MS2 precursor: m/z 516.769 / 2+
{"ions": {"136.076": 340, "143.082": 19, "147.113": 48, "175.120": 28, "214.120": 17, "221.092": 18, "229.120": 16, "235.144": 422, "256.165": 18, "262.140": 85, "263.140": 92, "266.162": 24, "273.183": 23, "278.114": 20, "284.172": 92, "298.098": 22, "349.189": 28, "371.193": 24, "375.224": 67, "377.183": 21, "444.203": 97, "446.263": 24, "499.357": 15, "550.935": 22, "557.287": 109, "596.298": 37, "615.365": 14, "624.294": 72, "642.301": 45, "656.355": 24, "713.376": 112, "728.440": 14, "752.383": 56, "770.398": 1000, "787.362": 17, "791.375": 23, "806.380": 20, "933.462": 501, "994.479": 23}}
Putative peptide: VYGGVLC(cam)HK (prob. 0.99)
Modified residues: carbamidomethylation on C7; Calculated monoisotopic mass: 1031.5222 Da; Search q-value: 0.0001
Matched peaks:
136.076 → Y immonium
147.113 → y1
214.120 → int GGV
221.092 → int YG
235.144 → a2
263.140 → b2
266.162 → y2-H2O
278.114 → int YGG
284.172 → y2
298.098 → int C(cam)H
349.189 → a4
377.183 → b4
444.203 → y3
557.287 → y4
656.355 → y5
713.376 → y6
770.398 → y7
933.462 → y8

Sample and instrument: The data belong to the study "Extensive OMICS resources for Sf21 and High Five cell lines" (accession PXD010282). Organisms in this study: Spodoptera frugiperda and Trichoplusia ni. Conditions of this sample: strain: High Five; material: cells; extract: tryptic peptides, high pH reversed-phase prefractionated; method: MaxQuant Andromeda peak list, HCD FTMS. For digestion, trypsin was used. Fragment m/z values are singly charged equivalents where a charge could be assigned, and as recorded otherwise.